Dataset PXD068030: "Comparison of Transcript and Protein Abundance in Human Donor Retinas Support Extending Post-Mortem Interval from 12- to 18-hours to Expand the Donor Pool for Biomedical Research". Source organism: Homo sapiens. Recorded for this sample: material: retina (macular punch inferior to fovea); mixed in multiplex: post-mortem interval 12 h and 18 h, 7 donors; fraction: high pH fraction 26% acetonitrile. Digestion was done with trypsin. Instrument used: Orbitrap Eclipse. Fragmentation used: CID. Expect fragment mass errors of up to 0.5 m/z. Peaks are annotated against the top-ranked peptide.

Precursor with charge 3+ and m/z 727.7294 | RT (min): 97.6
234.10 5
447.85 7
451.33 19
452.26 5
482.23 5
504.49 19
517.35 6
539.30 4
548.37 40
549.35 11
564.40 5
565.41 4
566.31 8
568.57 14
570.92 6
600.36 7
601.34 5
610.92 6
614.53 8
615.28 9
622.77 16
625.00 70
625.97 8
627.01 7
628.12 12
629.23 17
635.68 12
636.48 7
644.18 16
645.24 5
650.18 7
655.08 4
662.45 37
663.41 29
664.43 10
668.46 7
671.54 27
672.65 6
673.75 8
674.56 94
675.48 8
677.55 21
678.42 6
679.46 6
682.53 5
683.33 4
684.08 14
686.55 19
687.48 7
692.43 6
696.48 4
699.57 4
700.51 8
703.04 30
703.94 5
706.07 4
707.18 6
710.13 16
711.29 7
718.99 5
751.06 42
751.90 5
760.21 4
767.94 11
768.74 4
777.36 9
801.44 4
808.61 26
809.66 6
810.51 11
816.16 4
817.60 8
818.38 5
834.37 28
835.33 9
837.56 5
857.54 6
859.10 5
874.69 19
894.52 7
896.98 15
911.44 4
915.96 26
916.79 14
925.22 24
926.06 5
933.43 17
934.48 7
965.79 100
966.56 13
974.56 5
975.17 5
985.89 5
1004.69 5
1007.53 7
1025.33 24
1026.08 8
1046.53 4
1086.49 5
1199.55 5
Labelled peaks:
234.10 y(2)
504.49 b(7)++
625.00 b(9)++
662.45 y(6)
674.56 b(10)++
703.04 b(11)++
777.36 y(7)
834.37 y(8)
835.33 y(8) isotope
837.56 b(5)
874.69 b(14)++
894.52 b(6)
915.96 b(15)-H2O++
925.22 b(15)++
933.43 y(9)
934.48 y(9) isotope
965.79 b(16)-H2O++
1007.53 b(7)
1025.33 b(17)++
1046.53 y(10)
Likeliest peptide: (tmtpro)-FTANVGIQIVGDDLTVTN [0.90]
Mods: a TMTpro tag on the N-terminus
Chemical formula: C90[13C]7H158N22[15N]2O32
Calculated mass: 2180.1650 Da
Precursor error: +0.6 ppm
Bonds covered: 12 of 17
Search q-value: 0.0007
Species: Homo sapiens
Observed mass: 2180.166 Da
Order not fixed by the main ion series: F1-V5, D13-L14